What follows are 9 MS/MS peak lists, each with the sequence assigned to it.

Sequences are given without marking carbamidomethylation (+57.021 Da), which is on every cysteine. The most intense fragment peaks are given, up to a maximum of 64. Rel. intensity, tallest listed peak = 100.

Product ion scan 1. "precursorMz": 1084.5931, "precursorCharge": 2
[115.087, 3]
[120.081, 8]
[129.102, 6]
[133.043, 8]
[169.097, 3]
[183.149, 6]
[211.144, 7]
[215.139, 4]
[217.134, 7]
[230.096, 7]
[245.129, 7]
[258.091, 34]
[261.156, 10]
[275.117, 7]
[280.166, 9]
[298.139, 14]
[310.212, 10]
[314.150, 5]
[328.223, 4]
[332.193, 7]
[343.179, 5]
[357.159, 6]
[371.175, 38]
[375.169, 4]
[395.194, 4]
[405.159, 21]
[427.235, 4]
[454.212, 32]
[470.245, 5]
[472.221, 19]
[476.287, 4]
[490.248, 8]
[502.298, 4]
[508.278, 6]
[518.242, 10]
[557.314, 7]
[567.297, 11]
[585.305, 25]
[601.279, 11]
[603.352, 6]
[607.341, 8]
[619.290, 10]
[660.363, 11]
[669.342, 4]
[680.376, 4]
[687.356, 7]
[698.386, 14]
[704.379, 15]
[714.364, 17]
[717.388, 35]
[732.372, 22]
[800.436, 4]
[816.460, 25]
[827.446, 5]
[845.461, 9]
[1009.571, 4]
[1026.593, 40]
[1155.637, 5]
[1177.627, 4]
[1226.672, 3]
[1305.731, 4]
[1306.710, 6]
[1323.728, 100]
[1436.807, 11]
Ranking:
#1 FPCLTLIPAEPIVGGTGLANK (confident)
Chemical formula: C99H162N24O28S; Calculated monoisotopic mass: 2167.1711 Da; Bonds covered: 16 of 20; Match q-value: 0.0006
Matched peaks: imm(F) (120.081) | y1-H2O (129.102) | imm(C(cam)) (133.043) | internal PA (169.097) | internal IP-CO (183.149) | internal IP (211.144) | internal LT (215.139) | a2 (217.134) | internal PC-CO (230.096) | b2 (245.129) | internal PC (258.091) | y2 (261.156) | internal PAE (298.139) | internal PIV (310.212) | internal LTL (328.223) | y3 (332.193) | internal CLT-H2O (357.159) | internal PCL (371.175) | internal CLT (375.169) | internal PAEP (395.194) | b3 (405.159) | internal PCLT (472.221) | a4 (490.248) | y5 (502.298) | internal PAEPI (508.278) | b4 (518.242) | internal PCLTL (585.305) | b5-H2O (601.279) | y6 (603.352) | internal PAEPIV (607.341) | b5 (619.290) | y7 (660.363) | internal PCLTLI (698.386) | a6 (704.379) | b6-H2O (714.364) | y8 (717.388) | b6 (732.372) | y9 (816.460) | b7-H2O (827.446) | b7 (845.461) | y11-NH3 (1009.571) | y11 (1026.593) | y12 (1155.637) | y13 (1226.672) | y14-NH3 (1306.710) | y14 (1323.728) | y15 (1436.807)

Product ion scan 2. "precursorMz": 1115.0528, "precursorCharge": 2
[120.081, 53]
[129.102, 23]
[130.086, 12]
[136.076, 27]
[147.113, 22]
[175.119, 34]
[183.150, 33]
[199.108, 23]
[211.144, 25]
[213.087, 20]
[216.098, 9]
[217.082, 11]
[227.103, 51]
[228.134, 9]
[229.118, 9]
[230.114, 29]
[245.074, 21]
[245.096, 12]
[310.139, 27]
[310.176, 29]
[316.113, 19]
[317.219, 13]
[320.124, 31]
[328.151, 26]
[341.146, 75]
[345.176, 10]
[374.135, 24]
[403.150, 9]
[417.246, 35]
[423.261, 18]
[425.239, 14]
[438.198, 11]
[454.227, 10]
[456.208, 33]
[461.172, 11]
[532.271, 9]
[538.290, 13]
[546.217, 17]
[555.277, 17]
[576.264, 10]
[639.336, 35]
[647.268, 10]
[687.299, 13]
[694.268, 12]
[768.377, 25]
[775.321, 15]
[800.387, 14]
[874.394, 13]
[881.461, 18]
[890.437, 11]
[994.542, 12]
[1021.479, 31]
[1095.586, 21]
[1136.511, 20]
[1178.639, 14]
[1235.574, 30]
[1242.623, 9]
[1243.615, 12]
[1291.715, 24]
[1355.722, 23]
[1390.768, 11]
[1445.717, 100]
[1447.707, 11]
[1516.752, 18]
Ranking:
#1 FGDPETQVLM(ox)TLLETDLYK (confident)
Chemical formula: C100H157N21O34S; Calculated monoisotopic mass: 2228.0923 Da; Bonds covered: 15 of 18; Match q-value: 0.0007
Matched peaks: imm(F) (120.081) | y1-H2O (129.102) | y1-NH3 (130.086) | imm(Y) (136.076) | y1 (147.113) | internal PET-H2O (310.139) | y2 (310.176) | b3 (320.124) | internal PET (328.151) | y3 (423.261) | internal PETQ (456.208) | y4 (538.290) | b5 (546.217) | internal PETQV (555.277) | y5 (639.336) | b6 (647.268) | y6 (768.377) | b7 (775.321) | b8 (874.394) | y7 (881.461) | y8 (994.542) | y9 (1095.586) | b11 (1235.574) | y10 (1242.623) | y11-CH4SO (1291.715) | y11 (1355.722)

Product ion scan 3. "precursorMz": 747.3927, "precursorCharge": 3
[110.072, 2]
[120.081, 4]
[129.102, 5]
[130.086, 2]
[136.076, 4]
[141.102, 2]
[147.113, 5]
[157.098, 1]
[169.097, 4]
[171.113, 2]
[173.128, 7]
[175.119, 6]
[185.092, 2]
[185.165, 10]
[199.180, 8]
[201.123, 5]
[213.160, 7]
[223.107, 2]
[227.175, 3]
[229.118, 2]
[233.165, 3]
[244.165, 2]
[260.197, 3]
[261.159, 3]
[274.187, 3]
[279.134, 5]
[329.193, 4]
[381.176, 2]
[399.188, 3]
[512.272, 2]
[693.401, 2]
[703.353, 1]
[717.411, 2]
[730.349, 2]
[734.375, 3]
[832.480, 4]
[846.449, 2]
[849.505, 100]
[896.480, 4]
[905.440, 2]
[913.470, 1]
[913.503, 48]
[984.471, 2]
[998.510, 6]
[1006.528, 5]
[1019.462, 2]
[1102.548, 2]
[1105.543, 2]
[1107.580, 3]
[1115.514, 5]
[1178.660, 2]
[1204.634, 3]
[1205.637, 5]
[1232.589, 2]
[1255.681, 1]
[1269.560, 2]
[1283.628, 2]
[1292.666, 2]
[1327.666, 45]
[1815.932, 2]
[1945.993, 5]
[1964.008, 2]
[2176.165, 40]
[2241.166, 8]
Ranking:
#1 VLMATNRPDTLDPALM(ox)RPGR (probable)
Chemical formula: C94H162N30O29S2; Calculated monoisotopic mass: 2239.1565 Da; Bonds covered: 6 of 19; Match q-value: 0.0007
Matched peaks: y1 (175.119) | a2 (185.165) | b2 (213.160) | y3 (329.193) | y8-CH4SO (849.505) | y8-NH3 (896.480) | y16++ (913.470) | y8 (913.503) | b9 (998.510) | y11-CH4SO (1178.660) | b12 (1327.666) | y18-CH4SO (1964.008)

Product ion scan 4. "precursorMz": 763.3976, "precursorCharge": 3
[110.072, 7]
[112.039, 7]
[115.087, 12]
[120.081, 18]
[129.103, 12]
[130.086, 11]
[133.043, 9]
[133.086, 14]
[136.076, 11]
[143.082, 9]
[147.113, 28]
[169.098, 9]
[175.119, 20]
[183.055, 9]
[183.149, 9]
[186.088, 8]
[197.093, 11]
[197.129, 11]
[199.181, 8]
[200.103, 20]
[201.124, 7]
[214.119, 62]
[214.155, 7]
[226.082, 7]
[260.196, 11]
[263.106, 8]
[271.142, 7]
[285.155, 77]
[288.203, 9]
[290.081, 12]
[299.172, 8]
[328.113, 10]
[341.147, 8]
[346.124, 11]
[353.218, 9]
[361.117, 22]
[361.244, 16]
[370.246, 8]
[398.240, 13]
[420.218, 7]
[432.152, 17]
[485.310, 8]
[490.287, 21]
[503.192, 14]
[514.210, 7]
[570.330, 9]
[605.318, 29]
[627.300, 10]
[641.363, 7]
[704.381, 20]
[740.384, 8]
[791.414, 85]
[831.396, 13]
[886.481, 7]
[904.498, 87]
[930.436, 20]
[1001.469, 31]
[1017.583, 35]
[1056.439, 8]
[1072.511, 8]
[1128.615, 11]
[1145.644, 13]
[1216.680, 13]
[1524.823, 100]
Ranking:
#1 VNAITAACEAAAQILSVDETIK (confident)
Chemical formula: C97H166N26O35S; Calculated monoisotopic mass: 2287.1730 Da; Bonds covered: 18 of 21; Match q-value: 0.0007
Matched peaks: internal AA-CO (115.087) | y1-H2O (129.103) | y1-NH3 (130.086) | imm(C(cam)) (133.043) | internal AA (143.082) | y1 (147.113) | internal NA (186.088) | b2-NH3 (197.093) | internal AQ (200.103) | internal LS (201.124) | b2 (214.119) | y2 (260.196) | internal AAQ (271.142) | b3 (285.155) | internal CE (290.081) | internal NAI (299.172) | internal DET-H2O (328.113) | internal DET (346.124) | internal ACE (361.117) | y3 (361.244) | a4 (370.246) | b4 (398.240) | internal AACE (432.152) | y4 (490.287) | b6 (570.330) | y5 (605.318) | b7 (641.363) | y6 (704.381) | y7 (791.414) | y8-H2O (886.481) | y8 (904.498) | b9 (930.436) | b10 (1001.469) | y9 (1017.583) | b11 (1072.511) | y10-NH3 (1128.615) | y10 (1145.644) | y11 (1216.680)

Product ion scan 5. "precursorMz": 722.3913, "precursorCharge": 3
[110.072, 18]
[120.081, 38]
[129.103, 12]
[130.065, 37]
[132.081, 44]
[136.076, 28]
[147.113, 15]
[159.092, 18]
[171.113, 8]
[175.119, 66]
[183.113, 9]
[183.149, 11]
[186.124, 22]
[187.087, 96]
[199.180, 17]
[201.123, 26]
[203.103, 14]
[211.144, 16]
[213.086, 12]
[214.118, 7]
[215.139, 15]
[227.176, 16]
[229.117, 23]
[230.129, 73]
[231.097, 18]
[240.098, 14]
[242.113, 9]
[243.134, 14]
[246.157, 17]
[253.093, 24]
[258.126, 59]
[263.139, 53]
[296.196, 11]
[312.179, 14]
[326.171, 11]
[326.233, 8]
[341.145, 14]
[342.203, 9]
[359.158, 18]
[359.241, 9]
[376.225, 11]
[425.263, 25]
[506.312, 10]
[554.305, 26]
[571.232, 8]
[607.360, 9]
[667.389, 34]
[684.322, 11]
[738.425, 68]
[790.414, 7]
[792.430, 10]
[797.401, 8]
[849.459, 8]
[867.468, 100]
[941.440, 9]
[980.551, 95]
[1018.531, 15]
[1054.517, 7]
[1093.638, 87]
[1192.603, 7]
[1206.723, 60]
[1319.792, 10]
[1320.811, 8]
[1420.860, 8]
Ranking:
#1 AWTEQETLLLLEALELHR (confident)
Chemical formula: C98H157N25O30; Calculated monoisotopic mass: 2164.1528 Da; Bonds covered: 12 of 17; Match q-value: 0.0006
Matched peaks: imm(H) (110.072) | imm(W) (159.092) | y1 (175.119) | internal LL-CO (199.180) | internal TE-CO (203.103) | internal TE-H2O (213.086) | internal TL (215.139) | internal LL (227.176) | a2 (230.129) | internal TE (231.097) | internal LE (243.134) | b2 (258.126) | y2 (312.179) | internal TEQ-H2O (341.145) | internal TEQ (359.158) | y3 (425.263) | y4 (554.305) | y5 (667.389) | y6 (738.425) | y7-H2O (849.459) | y7 (867.468) | b8-H2O (941.440) | y8 (980.551) | b9-H2O (1054.517) | y9 (1093.638) | y10 (1206.723) | y12 (1420.860)

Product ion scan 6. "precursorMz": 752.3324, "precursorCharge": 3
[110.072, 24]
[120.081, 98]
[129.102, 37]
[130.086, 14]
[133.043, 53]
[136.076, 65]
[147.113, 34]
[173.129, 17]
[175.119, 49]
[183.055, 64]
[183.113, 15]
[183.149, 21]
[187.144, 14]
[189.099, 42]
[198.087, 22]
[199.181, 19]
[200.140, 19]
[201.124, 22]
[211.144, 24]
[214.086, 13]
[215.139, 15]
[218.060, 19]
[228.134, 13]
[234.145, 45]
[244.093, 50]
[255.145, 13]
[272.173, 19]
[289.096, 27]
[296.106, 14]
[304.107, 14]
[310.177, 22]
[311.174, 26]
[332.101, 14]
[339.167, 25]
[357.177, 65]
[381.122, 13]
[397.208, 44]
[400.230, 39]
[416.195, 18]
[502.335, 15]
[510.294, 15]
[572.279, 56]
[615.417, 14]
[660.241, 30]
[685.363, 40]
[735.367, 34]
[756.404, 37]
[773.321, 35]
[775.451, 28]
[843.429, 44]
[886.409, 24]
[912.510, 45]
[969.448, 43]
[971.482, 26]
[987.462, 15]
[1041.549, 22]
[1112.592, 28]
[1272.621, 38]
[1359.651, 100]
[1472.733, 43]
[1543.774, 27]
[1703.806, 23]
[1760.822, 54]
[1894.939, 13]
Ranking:
#1 GGGCYGCALSCAEHCLTLLR (confident)
Chemical formula: C91H147N29O30S4; Calculated monoisotopic mass: 2253.9751 Da; Bonds covered: 14 of 19; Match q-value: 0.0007
Matched peaks: imm(H) (110.072) | imm(C(cam)) (133.043) | imm(Y) (136.076) | y1 (175.119) | internal GCA (289.096) | a4 (304.107) | b4 (332.101) | internal GCY (381.122) | y4 (502.335) | y5 (615.417) | y6 (775.451) | y7 (912.510) | y8 (1041.549) | y9 (1112.592) | y10 (1272.621) | y11 (1359.651) | y12 (1472.733) | y13 (1543.774) | y14 (1703.806) | y15 (1760.822)

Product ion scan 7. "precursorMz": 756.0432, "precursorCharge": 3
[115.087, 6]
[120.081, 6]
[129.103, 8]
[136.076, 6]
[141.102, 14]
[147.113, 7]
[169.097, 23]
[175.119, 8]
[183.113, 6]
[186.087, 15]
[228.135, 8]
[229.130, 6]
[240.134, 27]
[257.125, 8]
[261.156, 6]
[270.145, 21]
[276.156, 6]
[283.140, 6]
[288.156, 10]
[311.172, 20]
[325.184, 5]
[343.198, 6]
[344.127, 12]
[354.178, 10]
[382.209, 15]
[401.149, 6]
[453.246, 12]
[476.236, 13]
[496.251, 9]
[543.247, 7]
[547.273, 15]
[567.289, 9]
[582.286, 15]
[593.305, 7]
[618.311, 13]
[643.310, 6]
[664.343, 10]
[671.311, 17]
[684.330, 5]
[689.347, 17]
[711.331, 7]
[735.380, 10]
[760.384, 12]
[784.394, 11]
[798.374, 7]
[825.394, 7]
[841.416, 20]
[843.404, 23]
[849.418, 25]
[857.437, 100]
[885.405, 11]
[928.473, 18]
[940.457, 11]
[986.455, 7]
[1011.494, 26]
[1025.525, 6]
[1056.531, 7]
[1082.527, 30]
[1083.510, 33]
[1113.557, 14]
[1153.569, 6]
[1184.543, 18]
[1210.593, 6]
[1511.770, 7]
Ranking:
#1 LSSMPAGGAAPAAAGGAAPAAAAAEEK (confident)
Chemical formula: C95H156N28O34S; Calculated monoisotopic mass: 2265.1059 Da; Bonds covered: 16 of 26; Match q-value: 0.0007
Matched peaks: y1-H2O (129.103) | internal PA-CO (141.102) | y1 (147.113) | internal PA (169.097) | b2-H2O (183.113) | internal AGG (186.087) | internal AAP (240.134) | internal AGGA (257.125) | b3-H2O (270.145) | y2 (276.156) | internal PAGG (283.140) | b3 (288.156) | internal AAPA (311.172) | internal PAGGA (354.178) | internal PAAAA (382.209) | internal PAAAAA (453.246) | y4 (476.236) | y5 (547.273) | y6 (618.311) | y7 (689.347) | y8 (760.384) | b10-H2O (825.394) | b10 (843.404) | y9 (857.437) | y10 (928.473) | b11 (940.457) | b12 (1011.494) | y12 (1056.531) | b13 (1082.527) | y13 (1113.557) | b14 (1153.569) | b15 (1210.593)

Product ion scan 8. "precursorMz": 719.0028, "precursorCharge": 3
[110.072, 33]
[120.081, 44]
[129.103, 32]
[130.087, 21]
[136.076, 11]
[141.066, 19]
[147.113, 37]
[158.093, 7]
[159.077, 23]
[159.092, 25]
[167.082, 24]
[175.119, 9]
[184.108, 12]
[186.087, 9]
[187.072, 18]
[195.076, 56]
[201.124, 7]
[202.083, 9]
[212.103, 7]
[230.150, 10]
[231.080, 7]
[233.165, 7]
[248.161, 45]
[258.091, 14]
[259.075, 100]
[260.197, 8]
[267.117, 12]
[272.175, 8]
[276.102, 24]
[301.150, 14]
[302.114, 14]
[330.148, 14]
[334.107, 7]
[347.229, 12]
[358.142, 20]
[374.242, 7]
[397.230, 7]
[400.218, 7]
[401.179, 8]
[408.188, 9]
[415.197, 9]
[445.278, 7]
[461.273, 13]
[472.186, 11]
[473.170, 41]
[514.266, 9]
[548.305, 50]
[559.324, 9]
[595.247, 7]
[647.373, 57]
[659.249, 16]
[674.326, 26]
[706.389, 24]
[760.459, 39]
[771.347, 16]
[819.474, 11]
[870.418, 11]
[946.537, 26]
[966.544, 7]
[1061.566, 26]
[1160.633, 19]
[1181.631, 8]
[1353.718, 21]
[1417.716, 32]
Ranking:
#1 GEM(ox)M(ox)DLQHGSAFLFNANIK (confident)
Chemical formula: C93H143N25O30S2; Calculated monoisotopic mass: 2153.9874 Da; Bonds covered: 11 of 18; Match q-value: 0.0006
Matched peaks: imm(H) (110.072) | imm(F) (120.081) | y1-H2O (129.103) | y1-NH3 (130.087) | y1 (147.113) | a2 (159.077) | b2 (187.072) | y2 (260.197) | b3 (334.107) | y3 (374.242) | y4 (445.278) | y5 (559.324) | y6 (706.389) | y7 (819.474) | y8 (966.544) | y11 (1181.631)

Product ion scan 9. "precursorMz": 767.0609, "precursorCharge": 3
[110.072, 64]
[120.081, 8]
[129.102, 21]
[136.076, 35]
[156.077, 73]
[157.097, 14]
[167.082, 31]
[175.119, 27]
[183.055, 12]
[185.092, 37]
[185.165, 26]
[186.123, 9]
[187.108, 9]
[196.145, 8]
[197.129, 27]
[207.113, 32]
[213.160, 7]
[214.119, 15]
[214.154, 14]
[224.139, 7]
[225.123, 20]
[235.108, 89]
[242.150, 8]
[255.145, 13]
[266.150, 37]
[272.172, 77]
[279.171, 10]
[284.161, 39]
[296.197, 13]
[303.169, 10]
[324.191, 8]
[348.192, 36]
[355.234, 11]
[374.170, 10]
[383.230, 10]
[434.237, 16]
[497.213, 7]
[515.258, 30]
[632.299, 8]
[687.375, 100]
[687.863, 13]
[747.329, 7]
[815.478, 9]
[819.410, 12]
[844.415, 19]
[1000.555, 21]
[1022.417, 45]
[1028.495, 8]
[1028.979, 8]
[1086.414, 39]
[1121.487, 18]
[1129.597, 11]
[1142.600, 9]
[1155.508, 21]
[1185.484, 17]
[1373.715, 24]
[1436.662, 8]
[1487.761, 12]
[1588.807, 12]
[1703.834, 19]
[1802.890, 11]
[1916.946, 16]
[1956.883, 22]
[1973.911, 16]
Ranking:
#1 PSVVNVDTNPFEGQKPGTSGLR (confident)
Chemical formula: C99H159N29O34; Calculated monoisotopic mass: 2298.1604 Da; Bonds covered: 13 of 21; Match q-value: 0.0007
Matched peaks: imm(F) (120.081) | a2 (157.097) | b2-H2O (167.082) | y1 (175.119) | b2 (185.092) | b3-H2O (266.150) | b3 (284.161) | a4 (355.234) | internal PFE (374.170) | b4 (383.230) | y7 (687.375) | y8 (815.478) | y10 (1000.555) | y11 (1129.597) | y13 (1373.715) | y14 (1487.761) | y15 (1588.807) | y16 (1703.834) | y17 (1802.890) | y18 (1916.946)

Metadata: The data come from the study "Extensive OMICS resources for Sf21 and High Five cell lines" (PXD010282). The study covers Spodoptera frugiperda and Trichoplusia ni. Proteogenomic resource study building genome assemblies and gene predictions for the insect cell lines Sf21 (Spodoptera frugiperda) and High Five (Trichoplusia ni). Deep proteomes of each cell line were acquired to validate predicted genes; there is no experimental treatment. Cleavage enzyme: trypsin. Note that fragments of known charge are reported as if singly charged.